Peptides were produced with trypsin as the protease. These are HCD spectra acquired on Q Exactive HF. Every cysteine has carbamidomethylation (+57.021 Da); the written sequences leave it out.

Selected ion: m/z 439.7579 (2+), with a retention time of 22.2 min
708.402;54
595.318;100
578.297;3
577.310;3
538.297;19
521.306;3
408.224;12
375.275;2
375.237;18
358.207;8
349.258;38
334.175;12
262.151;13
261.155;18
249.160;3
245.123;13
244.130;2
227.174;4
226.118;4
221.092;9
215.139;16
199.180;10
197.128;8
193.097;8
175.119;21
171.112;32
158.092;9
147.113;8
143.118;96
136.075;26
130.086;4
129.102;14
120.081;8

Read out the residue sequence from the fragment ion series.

Charge 2+ and m/z 439.7579 put the neutral mass of the precursor at 877.501 Da.

From the C-terminus, the y series, with water plus one proton (19.018) as its origin:
y1 175.119: +156.101 = R
y2 262.151: +87.032 = S
y3 375.237: +113.086 = L/I
y4 538.297: +163.060 = Y
y5 595.318: +57.021 = G
y6 708.402: +113.084 = L/I
Step from the last y ion to MH+: 170.11 = a mass that would fit A + V, or G + L/I

Reading, N- to C-terminus: [170.11 Da]LGYLSR (unresolved stretches are given as masses). Leu and Ile weigh the same, so both are written L.

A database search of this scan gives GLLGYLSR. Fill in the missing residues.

170.11 = GL (calculated 170.106)
Whole peptide: calculated 877.502 Da, measured 877.501.

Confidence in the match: 99%
Explained peaks:
m/z 136.075: imm(Y)
m/z 143.118: a_2
m/z 158.092: y_1-NH3
m/z 171.112: b_2
m/z 175.119: y_1
m/z 193.097: int. GY-CO
m/z 199.180: int. LL-CO
m/z 221.092: int. GY
m/z 227.174: int. LL
m/z 245.123: y_2-NH3
m/z 262.151: y_2
m/z 334.175: int. LGY
m/z 358.207: y_3-NH3
m/z 375.237: y_3
m/z 538.297: y_4
m/z 577.310: y_5-H2O
m/z 578.297: y_5-NH3
m/z 595.318: y_5
m/z 708.402: y_6